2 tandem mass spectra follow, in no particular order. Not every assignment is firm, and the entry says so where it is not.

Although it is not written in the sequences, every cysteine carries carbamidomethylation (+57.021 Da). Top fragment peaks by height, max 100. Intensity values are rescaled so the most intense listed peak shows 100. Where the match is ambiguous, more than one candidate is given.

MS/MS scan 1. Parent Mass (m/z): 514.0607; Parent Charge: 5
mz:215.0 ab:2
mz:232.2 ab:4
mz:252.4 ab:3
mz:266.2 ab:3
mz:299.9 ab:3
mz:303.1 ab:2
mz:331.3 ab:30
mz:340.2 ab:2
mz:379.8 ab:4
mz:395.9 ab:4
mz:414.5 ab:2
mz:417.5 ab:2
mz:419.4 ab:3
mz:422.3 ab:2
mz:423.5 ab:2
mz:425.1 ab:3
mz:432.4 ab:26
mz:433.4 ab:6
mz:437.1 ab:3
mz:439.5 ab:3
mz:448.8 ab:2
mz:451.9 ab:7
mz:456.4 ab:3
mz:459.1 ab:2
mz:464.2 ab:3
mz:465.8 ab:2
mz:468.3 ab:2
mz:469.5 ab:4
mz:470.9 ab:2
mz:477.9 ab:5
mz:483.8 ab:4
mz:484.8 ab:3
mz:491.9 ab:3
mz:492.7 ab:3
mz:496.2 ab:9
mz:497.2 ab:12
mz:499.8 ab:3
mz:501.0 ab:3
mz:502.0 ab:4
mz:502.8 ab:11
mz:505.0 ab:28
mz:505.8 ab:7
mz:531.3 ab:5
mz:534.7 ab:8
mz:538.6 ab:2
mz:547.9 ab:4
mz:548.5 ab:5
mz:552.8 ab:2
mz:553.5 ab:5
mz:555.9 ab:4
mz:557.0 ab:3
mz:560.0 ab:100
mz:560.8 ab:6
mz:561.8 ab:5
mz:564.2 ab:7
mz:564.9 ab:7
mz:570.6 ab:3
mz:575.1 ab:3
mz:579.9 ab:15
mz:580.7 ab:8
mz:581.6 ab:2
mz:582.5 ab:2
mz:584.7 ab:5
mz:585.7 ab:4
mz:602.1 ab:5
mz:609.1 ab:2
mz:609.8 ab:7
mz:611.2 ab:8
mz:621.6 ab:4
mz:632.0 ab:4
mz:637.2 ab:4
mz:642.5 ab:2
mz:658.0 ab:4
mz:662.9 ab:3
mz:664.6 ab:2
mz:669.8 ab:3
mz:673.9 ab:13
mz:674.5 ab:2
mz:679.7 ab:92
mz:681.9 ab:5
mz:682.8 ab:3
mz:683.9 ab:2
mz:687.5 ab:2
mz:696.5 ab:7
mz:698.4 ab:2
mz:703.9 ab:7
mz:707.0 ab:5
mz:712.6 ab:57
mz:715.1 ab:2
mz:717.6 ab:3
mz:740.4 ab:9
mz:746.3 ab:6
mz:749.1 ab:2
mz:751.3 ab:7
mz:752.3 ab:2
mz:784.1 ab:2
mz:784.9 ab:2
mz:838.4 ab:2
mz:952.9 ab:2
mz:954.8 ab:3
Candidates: unidentified

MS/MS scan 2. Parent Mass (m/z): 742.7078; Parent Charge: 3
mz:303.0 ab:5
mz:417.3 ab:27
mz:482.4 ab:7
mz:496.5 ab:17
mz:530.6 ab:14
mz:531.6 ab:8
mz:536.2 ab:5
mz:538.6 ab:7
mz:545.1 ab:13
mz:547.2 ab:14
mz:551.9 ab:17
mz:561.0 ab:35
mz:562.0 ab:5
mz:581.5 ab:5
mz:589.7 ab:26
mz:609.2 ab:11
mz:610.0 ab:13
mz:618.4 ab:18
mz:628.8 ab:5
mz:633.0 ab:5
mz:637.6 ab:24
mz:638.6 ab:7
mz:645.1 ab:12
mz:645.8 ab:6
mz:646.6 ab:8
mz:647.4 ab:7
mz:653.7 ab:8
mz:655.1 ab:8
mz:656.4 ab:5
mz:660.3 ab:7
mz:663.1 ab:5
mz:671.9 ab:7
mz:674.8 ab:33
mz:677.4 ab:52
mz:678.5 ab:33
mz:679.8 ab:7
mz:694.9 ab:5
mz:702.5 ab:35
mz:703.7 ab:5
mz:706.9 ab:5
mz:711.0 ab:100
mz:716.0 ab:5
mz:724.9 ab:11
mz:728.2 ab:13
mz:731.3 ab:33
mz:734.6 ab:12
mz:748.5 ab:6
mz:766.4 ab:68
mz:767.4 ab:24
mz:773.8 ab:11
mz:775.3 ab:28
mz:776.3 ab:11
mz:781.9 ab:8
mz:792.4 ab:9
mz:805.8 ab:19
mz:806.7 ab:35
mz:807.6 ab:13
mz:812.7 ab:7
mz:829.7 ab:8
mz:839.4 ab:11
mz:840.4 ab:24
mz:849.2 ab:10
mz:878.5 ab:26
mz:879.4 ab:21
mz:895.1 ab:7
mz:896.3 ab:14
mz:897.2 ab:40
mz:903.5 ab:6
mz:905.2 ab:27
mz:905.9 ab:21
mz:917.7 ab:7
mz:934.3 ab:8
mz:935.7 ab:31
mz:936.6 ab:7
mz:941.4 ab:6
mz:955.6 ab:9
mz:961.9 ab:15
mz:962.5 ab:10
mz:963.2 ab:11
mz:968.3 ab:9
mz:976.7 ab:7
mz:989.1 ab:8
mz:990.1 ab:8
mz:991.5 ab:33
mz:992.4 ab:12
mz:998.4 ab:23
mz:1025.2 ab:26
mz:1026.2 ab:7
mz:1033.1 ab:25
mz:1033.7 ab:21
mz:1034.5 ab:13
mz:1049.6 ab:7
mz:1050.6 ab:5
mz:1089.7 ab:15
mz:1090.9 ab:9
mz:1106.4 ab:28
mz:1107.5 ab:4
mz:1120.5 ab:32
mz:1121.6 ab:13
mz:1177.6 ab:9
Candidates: {"DKDRPPP[+15.9949]GKDALNAAMDELR selected as M+1": "toss-up, 50%"}
Assigned peaks: 417.3 (y3) | 610.0 (y11++) | 702.5 (y13++) | 934.3 (y17++) | 991.5 (y18++) | 711.0 (b13++) | 781.9 (b15++) | 905.2 (b17++)

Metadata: The origin of the sample is Arabidopsis thaliana. Protein cleavage by trypsin. Instrument = LTQ Orbitrap. MS2 resolution: low (0.5 m/z tolerance).